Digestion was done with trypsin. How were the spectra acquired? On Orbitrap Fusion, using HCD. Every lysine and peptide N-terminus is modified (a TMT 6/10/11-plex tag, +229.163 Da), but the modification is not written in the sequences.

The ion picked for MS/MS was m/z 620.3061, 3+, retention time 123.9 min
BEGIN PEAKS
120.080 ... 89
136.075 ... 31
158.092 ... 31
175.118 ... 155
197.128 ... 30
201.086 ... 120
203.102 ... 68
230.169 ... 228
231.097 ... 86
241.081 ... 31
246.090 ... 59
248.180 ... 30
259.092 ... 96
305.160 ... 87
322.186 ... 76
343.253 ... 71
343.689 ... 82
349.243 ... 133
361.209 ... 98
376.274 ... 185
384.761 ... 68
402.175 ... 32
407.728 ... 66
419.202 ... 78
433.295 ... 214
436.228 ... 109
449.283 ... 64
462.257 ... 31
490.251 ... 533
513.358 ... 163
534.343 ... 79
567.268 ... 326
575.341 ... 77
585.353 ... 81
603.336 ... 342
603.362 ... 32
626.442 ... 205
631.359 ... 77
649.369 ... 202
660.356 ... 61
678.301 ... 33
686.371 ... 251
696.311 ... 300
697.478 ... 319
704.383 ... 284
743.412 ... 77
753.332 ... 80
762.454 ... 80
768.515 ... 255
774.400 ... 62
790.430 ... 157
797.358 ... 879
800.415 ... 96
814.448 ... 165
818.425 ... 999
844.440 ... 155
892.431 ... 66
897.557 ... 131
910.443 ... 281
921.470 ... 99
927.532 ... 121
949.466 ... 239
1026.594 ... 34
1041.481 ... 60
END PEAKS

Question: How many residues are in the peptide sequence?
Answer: Its length is 13 residues.

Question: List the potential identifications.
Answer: {"MELTNMLTEMNFR": "99%"}

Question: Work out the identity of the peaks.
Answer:
- 120.080: imm. F
- 158.092: y1-17
- 175.118: y1
- 203.102: TE-28 internal
- 230.169: tag ion
- 231.097: TE internal
- 246.090: NM internal
- 305.160: y2-17
- 322.186: y2
- 361.209: b1
- 419.202: y3-17
- 436.228: y3
- 462.257: a2
- 490.251: b2
- 567.268: y4
- 575.341: a3
- 603.336: b3
- 678.301: y5-18
- 686.371: b4-18
- 696.311: y5
- 704.383: b4
- 790.430: a5
- 797.358: y6
- 800.415: b5-18
- 818.425: b5
- 892.431: y7-18
- 910.443: y7
- 921.470: a6
- 949.466: b6
- 1041.481: y8

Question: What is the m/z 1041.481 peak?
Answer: The signal at m/z 1041.481 corresponds to y8, namely the last 8 residues (MLTEMNFR), charge 1+.